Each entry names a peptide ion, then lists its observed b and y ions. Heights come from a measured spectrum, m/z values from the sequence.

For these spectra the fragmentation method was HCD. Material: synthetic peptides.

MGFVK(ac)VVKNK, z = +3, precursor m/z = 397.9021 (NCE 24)
147.113/30 "y1"
189.069/50 "b2"
261.156/80 "y2"
336.138/20 "b3"
379.250/70 "y6++"
389.251/60 "y3"
428.784/170 "y7++"
488.319/100 "y4"
502.319/170 "y8++"
530.829/999 "y9++"
587.388/120 "y5"
605.312/10 "b5"
757.493/140 "y6"
856.561/60 "y7"

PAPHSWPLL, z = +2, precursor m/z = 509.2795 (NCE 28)
132.102/440 "y1"
169.097/250 "b2"
245.186/160 "y2"
338.664/609 "b6++"
342.239/699 "y3"
387.190/999 "b7++"
403.209/210 "b4"
443.732/350 "b8++"
490.241/200 "b5"
528.318/100 "y4"
676.320/789 "b6"
773.373/130 "b7"
849.462/270 "y7"
886.457/400 "b8"
920.499/80 "y8"

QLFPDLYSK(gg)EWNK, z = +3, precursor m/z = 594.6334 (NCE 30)
147.113/180 "y1"
242.150/160 "b2"
261.156/250 "y2"
389.218/160 "b3"
409.711/70 "y5++"
447.235/230 "y3"
453.227/190 "y6++"
534.759/150 "y7++"
576.278/310 "y4"
591.301/50 "y8++"
601.298/70 "b5"
648.815/40 "y9++"
697.341/999 "y10++"
714.382/130 "b6"
770.875/300 "y11++"
818.416/270 "y5"
905.448/689 "y6"
1068.511/280 "y7"
1181.595/80 "y8"
1296.622/80 "y9"
1393.675/20 "y10"

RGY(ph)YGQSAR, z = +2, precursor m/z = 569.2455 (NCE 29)
175.119/999 "y1"
246.156/140 "y2"
333.188/390 "y3"
446.671/100 "b7++"
518.268/140 "y5"
620.223/160 "b4"
677.244/250 "b5"
805.303/599 "b6"
892.335/350 "b7"
963.372/539 "b8"
981.383/699 "y8"

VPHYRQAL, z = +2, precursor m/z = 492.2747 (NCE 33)
132.102/40 "y1"
197.128/70 "b2"
334.187/40 "b3"
394.214/999 "y6++"
426.727/20 "b7++"
442.741/789 "y7++"
487.299/90 "y4"
650.362/629 "y5"
787.421/549 "y6"
884.474/170 "y7"

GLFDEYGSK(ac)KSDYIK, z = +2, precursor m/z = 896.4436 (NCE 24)
147.113/320 "y1"
171.113/120 "b2"
260.197/180 "y2"
318.181/60 "b3"
423.260/300 "y3"
433.208/120 "b4"
538.287/50 "y4"
562.251/190 "b5"
615.822/200 "y10++"
625.319/240 "y5"
680.343/480 "y11++"
685.317/50 "b12++"
725.314/100 "b6"
737.857/380 "y12++"
753.414/210 "y6"
766.849/170 "b13++"
811.391/999 "y13++"
823.391/60 "b14++"
867.933/50 "y14++"
923.520/200 "y7"
1010.552/180 "y8"
1039.473/100 "b9"
1067.573/889 "y9"
1167.568/40 "b10"
1230.636/559 "y10"
1254.600/110 "b11"
1359.679/200 "y11"
1369.627/390 "b12"
1474.706/190 "y12"
1532.690/240 "b13"
1621.774/40 "y13"
1645.774/240 "b14"

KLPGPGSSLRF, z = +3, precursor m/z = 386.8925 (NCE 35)
166.086/467 "y1"
242.186/221 "b2"
261.655/26 "y4++"
275.671/26 "b6++"
322.187/272 "y2"
339.239/26 "b3"
382.208/259 "y7++"
396.261/999 "b4"
410.719/13 "y8++"
435.271/480 "y3"
459.246/65 "y9++"
522.303/623 "y4"
550.335/52 "b6"
609.336/467 "y5"
637.367/26 "b7"
666.357/830 "y6"
763.410/65 "y7"
820.431/117 "y8"

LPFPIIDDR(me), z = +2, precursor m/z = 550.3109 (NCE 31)
189.135/80 "y1"
211.144/350 "b2"
304.162/240 "y2"
358.213/120 "b3"
371.708/440 "y6++"
419.188/80 "y3"
445.243/140 "y7++"
455.265/20 "b4"
493.769/110 "y8++"
532.273/150 "y4"
645.357/110 "y5"
742.409/999 "y6"
889.478/290 "y7"
986.531/60 "y8"

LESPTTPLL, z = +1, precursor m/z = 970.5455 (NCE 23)
342.239/280 "y3"
443.286/120 "y4"
528.266/20 "b5"
629.314/999 "b6"
641.387/559 "y6"
726.367/50 "b7"
728.419/420 "y7"
839.451/270 "b8"
857.461/10 "y8"